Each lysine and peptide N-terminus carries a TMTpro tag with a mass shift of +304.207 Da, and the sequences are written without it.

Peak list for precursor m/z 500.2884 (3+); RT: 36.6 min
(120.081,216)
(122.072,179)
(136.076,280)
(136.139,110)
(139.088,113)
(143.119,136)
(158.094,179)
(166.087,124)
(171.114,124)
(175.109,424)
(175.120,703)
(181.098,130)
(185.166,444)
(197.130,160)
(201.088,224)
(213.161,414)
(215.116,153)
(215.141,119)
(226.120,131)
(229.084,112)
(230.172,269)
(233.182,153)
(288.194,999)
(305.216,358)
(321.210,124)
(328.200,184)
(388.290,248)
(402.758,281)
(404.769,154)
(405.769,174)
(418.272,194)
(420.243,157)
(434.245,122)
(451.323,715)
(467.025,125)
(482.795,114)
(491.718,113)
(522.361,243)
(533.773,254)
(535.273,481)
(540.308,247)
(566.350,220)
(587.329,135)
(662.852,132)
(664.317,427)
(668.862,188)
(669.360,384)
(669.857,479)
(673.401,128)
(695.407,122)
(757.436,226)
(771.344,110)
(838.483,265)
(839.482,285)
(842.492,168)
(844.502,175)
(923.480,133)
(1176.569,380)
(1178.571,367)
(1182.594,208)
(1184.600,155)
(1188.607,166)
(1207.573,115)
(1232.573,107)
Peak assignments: 451.323: y1; 566.350: y2; 418.272: y4++; 482.795: y5++; 540.308: y6++; 420.243: b1; 535.273: b2; 664.317: b3; 305.216: intact tag
Peptide call: DDEIRDK
Reliability: 75%
Close rivals: something else (prob. 25%)

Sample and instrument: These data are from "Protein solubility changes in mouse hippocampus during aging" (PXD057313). Species sampled: Mus musculus. Sample conditions: run type: fraction series; material: hippocampus; fraction: 20. Peptides were produced with trypsin as the protease. Spectra were acquired by HCD fragmentation; the instrument was Orbitrap Exploris 480.